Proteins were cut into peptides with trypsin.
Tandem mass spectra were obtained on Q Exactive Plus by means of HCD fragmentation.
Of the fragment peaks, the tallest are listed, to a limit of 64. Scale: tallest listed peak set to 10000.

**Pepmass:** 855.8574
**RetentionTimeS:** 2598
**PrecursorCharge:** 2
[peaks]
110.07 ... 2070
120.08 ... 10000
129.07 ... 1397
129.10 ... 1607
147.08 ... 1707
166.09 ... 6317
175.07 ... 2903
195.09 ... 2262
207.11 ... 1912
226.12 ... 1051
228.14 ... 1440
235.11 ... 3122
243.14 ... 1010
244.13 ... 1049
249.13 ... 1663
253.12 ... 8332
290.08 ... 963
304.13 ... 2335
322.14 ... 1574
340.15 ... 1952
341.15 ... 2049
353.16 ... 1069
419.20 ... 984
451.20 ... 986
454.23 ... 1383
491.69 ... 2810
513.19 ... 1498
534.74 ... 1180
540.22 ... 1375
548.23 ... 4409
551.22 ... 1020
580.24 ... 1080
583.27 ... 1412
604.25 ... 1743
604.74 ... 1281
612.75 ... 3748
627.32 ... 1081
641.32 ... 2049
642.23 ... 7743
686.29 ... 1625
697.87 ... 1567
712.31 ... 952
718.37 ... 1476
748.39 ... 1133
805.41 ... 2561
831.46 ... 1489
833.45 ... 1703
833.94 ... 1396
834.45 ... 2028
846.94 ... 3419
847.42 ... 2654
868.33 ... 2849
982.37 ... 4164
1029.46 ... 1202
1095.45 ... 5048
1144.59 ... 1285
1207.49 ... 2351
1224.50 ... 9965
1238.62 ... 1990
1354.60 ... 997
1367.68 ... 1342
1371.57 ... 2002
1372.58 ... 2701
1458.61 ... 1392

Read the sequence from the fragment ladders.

The 2+ precursor ion, m/z 855.8574, has neutral mass 1709.700 Da.

y series, reading in from the C-terminus, initial value water plus a proton (19.018):
y1 166.09: +147.07 = F
y2 253.12: +87.03 = S
y3 340.15: +87.03 = S
Mass difference, last y ion to MH+: 1370.56 = a gap (residues unknown)

b series read N-terminus first; origin at a proton (1.007):
b2 195.09: +194.08 = a gap (could be G + H, in either order)
b4 353.16: +158.07 = a gap (could be A + S, or G + T, in either order)
b5 513.19: +160.03 = C(+57.02)
b6 642.23: +129.04 = E
b8 868.33: +226.10 = a gap (could be E + P, in either order)
b9 982.37: +114.04 = N
b10 1095.45: +113.08 = L/I
b11 1224.50: +129.05 = E
b12 1371.57: +147.07 = F
b13 1458.61: +87.04 = S
Last b ion to whole peptide (MH+, less water): 234.09 = a gap (could be A + Y, or F + S, or M(+15.99) + S, in either order)

The steps fix [194.08 Da][158.07 Da]C[Carbamidomethyl]E[226.10 Da]NLEFSSF, where a mass stands for residues that they leave open. Leu and Ile weigh the same, so both are written L.

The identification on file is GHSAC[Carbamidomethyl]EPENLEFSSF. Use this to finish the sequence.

GH weighs 194.080, for the gap of 194.08.
SA weighs 158.069, for the gap of 158.07.
PE weighs 226.095, for the gap of 226.10.
Peptide mass: 1709.699 Da (calculated).

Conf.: 99%
Peak assignments: 110.07 is Imm-H; 120.08 is Imm-F; 147.08 is int SS-28; 166.09 is y1; 175.07 is int SS; 195.09 is b2; 228.14 is int NL; 235.11 is y2-18; 243.14 is int LE; 253.12 is y2; 290.08 is int C[Carbamidomethyl]E; 322.14 is y3-18; 340.15 is y3; 341.15 is int PEN; 353.16 is b4; 454.23 is int PENL; 491.69 is b9^2+; 513.19 is b5; 548.23 is b10^2+; 583.27 is int PENLE; 604.25 is b11-17^2+; 612.75 is b11^2+; 642.23 is b6; 686.29 is b12^2+; 868.33 is b8; 982.37 is b9; 1095.45 is b10; 1207.49 is b11-17; 1224.50 is b11; 1371.57 is b12; 1372.58 is b12 isotope; 1458.61 is b13